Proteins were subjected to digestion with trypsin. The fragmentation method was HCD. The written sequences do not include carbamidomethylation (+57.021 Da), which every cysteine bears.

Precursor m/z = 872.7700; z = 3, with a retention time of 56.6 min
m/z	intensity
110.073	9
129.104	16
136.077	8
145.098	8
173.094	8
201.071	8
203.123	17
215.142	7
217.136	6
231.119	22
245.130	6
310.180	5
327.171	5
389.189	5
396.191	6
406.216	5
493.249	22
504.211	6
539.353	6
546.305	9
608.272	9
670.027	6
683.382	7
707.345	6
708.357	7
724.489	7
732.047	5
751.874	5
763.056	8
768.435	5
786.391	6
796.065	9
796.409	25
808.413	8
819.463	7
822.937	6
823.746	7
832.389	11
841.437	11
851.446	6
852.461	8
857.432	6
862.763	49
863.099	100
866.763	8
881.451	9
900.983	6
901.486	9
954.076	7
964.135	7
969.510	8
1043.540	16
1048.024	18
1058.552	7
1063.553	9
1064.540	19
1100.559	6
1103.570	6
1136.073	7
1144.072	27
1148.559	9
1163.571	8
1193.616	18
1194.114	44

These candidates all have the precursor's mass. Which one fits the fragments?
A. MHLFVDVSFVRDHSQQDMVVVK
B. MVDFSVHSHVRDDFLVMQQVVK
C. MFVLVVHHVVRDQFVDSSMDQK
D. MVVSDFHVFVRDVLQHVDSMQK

Pick D, MVVSDFHVFVRDVLQHVDSMQK. b and y ions matched in the spectrum: 0 for A, 5 for B, 1 for C and 12 for D.

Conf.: 0.90
Assignments:
* 406.216 = y3
* 493.249 = y4
* 608.272 = y5
* 707.345 = y6
* 851.446 = y14++
* 900.983 = y15++
* 969.510 = y16++
* 1100.559 = y18++
* 1144.072 = y19++
* 763.056 = y19+++
* 1193.616 = y20++
* 231.119 = b2
* 822.937 = b14++
* 129.104 = y1-H2O
* 389.189 = y3-NH3
* 708.357 = b12-NH3++
* 203.123 = a2
* 110.073 = imm(H)
* 901.486 = y15++ iso1
* 1194.114 = y20++ iso1